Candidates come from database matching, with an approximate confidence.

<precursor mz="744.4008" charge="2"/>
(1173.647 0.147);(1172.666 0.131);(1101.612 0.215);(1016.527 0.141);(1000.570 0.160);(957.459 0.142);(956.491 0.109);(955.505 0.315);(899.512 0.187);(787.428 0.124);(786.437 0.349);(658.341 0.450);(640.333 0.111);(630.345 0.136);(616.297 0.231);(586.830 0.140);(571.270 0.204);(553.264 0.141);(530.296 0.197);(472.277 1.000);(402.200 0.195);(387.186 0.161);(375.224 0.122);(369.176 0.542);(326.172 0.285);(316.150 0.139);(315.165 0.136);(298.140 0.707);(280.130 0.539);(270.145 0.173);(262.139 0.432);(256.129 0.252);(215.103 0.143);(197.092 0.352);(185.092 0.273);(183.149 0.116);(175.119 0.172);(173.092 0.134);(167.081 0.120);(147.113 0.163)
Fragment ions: y1 147.113, y2 262.139, y3 375.224, y4 472.277, y6 658.341, y7 786.437, y8 899.512, y9 1000.570, y10 1101.612, y11^2+ 586.830, b2 215.103, b3 316.150, b4 387.186, b10 1016.527, y6-H2O 640.333, b2-H2O 197.092, b3-H2O 298.140, b4-H2O 369.176, b6-H2O 571.270, TA internal 173.092, KGE internal 315.165, PLD internal 326.172
Likeliest peptide: [Acetyl]-ATTATTLKGEPLDK, probability 99%
Modifications: acetylation on the N-terminus | Theoretical neutral mass: 1486.7879 Da | Error: -0.6 ppm | Explained intensity: 64% | Bond coverage: 11 of 13 | Protein match: glycine--tRNA ligase (MMYC01_209174, A0A175VUI8) | Protein positions: 2-15 | Taxon: Madurella mycetomatis | Neutral mass: 1486.787 Da | Order not fixed by the main ion series: A1-T2, G9-E10

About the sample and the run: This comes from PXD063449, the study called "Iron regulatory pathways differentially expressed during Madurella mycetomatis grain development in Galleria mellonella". Sampled organism(s): Madurella mycetomatis. Experimental condition: strain: MM55; material: mycelia; treatment: iron limitation; time: 7 days; medium: iron-deplete yeast nitrogen base with glucose and glutamine, pH 6.5; extract: SDS lysate, FASP tryptic digest. Proteins were subjected to digestion with trypsin. Fragmentation was carried out by HCD, with Q Exactive as the instrument.